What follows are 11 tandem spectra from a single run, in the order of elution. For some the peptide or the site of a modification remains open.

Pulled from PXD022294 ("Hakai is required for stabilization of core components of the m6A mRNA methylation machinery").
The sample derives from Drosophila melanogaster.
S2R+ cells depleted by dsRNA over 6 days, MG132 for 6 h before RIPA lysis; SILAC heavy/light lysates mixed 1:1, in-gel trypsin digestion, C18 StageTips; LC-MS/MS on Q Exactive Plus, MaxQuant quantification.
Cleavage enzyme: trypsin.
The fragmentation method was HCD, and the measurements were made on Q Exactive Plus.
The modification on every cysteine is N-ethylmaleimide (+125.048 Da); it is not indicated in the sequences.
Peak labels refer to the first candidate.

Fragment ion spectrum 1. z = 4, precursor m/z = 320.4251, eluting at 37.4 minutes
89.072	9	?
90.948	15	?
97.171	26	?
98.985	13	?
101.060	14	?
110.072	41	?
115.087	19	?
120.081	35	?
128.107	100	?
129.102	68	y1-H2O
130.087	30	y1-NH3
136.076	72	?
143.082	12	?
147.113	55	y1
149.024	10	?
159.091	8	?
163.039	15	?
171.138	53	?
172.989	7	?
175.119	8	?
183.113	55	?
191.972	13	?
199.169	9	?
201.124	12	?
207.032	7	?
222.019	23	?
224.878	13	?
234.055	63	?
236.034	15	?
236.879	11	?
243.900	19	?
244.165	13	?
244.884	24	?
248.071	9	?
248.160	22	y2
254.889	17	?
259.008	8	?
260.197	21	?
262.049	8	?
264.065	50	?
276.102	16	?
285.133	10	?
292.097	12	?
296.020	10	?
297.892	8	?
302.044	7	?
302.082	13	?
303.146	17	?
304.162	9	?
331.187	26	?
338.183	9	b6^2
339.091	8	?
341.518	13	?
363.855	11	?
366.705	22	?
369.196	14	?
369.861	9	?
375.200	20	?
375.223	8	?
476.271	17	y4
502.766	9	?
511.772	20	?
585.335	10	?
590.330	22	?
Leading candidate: KVKGDM[Oxidation]QEVTK (confidence 25%); else FTANVNERSLK (confidence 10%)

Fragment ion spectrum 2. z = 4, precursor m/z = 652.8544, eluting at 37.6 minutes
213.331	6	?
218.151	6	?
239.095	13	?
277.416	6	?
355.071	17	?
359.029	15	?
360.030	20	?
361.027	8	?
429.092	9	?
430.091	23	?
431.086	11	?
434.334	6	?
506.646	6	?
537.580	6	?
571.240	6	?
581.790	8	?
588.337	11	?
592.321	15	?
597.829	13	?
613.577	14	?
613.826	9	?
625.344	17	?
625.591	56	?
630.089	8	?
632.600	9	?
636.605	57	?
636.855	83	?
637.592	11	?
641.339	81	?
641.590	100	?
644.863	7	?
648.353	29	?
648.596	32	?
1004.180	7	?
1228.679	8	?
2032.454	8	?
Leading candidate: none found

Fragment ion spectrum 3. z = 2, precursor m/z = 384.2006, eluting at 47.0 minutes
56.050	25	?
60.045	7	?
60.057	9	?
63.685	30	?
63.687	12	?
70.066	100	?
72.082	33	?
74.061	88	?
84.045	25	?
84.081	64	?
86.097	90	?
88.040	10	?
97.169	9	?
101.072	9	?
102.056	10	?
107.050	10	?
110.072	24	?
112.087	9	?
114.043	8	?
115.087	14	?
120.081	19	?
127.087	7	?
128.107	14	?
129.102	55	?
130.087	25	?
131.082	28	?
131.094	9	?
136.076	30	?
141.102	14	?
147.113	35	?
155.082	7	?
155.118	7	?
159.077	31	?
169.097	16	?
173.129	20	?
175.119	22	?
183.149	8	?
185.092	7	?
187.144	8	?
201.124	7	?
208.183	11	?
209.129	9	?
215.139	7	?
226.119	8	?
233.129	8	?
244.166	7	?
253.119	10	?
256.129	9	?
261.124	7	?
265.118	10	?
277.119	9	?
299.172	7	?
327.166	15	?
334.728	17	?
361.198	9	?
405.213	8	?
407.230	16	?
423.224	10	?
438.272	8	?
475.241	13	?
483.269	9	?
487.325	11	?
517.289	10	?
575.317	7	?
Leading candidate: not identified

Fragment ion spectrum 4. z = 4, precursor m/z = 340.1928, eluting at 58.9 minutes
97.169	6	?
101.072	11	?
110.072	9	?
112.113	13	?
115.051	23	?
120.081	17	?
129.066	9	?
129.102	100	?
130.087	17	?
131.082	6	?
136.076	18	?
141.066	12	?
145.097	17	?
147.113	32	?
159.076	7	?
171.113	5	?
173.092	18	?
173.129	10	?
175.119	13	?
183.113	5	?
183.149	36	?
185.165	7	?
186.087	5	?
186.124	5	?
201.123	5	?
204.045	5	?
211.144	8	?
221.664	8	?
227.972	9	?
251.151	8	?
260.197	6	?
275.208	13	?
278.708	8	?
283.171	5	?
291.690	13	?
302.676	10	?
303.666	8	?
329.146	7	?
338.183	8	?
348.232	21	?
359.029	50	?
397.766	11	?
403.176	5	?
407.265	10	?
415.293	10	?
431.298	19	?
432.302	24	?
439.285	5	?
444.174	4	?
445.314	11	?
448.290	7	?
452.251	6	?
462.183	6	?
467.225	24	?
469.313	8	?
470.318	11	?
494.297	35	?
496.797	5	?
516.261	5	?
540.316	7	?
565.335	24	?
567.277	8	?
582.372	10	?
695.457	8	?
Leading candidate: unidentified

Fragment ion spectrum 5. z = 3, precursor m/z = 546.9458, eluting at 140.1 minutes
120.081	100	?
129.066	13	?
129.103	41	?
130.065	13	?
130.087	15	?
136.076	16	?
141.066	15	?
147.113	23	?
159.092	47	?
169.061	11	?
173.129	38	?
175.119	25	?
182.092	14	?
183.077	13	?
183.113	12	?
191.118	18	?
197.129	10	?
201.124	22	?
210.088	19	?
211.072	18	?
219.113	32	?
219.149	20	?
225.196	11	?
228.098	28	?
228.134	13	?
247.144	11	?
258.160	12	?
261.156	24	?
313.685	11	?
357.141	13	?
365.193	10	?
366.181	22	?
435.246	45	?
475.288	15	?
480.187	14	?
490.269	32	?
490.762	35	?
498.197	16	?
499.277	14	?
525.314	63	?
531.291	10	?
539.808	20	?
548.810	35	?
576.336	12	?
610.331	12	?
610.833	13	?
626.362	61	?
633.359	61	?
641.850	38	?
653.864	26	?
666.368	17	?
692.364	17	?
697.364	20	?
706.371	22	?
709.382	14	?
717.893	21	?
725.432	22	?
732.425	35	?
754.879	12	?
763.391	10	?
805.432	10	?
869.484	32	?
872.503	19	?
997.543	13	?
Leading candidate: unassigned

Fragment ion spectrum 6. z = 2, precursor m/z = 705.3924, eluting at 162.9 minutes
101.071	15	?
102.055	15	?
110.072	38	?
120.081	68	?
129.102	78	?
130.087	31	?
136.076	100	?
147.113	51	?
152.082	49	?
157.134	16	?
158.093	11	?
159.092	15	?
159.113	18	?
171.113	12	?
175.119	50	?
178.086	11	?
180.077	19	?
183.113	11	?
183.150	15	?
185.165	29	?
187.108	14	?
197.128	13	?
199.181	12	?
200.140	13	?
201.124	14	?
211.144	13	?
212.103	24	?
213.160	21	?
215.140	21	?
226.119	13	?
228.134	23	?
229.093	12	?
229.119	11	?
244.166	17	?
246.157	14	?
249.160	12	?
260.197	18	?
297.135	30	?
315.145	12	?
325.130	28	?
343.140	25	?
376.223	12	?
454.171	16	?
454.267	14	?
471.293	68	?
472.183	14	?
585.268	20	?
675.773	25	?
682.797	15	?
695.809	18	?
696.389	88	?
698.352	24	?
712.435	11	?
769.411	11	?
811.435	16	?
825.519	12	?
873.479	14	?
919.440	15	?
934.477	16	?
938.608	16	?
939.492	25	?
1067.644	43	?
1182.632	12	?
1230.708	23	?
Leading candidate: unassigned

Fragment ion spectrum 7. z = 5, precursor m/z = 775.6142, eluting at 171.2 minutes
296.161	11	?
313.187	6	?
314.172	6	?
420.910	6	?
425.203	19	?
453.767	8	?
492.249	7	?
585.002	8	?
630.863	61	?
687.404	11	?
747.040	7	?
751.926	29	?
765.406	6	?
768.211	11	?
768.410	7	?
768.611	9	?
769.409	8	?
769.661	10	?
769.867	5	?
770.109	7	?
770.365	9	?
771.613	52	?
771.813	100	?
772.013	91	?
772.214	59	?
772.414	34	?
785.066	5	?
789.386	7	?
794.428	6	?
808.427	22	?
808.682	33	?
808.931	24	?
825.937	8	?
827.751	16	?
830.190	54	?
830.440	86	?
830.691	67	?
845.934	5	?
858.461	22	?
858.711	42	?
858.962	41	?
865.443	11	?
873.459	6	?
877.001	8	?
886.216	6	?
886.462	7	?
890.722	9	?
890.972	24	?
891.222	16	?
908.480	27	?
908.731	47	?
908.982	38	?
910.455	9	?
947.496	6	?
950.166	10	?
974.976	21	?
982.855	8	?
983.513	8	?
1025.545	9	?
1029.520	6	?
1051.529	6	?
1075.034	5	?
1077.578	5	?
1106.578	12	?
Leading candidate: no reliable match

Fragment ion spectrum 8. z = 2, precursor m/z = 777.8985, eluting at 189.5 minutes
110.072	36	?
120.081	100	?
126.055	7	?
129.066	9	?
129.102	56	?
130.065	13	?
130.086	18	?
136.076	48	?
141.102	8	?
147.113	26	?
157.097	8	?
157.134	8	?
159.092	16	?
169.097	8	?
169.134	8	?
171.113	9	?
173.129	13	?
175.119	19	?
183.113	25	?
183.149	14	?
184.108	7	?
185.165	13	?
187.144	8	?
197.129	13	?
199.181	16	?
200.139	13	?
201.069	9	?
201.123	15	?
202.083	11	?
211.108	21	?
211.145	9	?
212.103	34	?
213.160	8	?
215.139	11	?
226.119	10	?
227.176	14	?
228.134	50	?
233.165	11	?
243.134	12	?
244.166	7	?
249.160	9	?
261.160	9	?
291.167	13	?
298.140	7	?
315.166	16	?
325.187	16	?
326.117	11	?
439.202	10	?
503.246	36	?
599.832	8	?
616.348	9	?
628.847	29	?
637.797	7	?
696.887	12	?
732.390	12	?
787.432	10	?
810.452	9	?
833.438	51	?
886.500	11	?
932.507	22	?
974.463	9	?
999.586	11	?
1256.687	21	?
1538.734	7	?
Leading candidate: no confident match

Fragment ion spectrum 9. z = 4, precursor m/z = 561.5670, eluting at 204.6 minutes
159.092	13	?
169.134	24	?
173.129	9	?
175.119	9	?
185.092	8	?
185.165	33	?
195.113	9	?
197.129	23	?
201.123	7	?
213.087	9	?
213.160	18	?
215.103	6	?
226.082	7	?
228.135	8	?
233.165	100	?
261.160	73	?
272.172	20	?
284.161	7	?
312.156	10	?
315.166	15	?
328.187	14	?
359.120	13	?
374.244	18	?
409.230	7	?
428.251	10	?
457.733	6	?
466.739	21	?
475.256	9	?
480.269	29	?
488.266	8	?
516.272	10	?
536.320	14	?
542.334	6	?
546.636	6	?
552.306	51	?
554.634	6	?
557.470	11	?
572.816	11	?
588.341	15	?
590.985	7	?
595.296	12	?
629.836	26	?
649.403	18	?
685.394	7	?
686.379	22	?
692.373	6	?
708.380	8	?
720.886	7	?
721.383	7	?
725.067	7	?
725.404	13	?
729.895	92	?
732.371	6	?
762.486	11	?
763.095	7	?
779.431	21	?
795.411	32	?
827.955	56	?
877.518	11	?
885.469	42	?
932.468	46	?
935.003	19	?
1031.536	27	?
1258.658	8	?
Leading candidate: not identified

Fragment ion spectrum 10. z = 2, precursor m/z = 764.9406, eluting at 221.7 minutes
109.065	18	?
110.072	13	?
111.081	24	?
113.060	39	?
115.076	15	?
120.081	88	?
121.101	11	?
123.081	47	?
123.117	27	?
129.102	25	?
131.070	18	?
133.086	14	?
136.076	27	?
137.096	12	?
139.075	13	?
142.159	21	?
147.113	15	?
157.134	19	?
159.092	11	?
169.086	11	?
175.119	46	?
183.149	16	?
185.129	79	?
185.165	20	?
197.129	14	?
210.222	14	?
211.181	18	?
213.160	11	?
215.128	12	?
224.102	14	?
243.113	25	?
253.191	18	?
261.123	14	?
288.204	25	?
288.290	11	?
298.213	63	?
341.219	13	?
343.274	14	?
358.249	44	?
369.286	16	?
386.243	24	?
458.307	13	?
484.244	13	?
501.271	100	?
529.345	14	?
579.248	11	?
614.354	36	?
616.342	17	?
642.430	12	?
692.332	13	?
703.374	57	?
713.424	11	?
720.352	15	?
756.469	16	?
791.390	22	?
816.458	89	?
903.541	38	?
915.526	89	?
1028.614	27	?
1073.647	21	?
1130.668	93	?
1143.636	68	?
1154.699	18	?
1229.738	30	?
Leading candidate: no peptide assigned

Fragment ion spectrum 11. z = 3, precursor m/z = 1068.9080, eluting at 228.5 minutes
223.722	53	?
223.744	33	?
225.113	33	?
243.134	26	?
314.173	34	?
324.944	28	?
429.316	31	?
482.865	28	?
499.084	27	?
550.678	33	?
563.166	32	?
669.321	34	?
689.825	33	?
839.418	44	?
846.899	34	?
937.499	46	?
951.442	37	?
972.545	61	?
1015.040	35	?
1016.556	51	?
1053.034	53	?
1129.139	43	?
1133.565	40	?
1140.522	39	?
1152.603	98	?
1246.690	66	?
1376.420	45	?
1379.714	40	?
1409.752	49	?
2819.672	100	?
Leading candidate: unassigned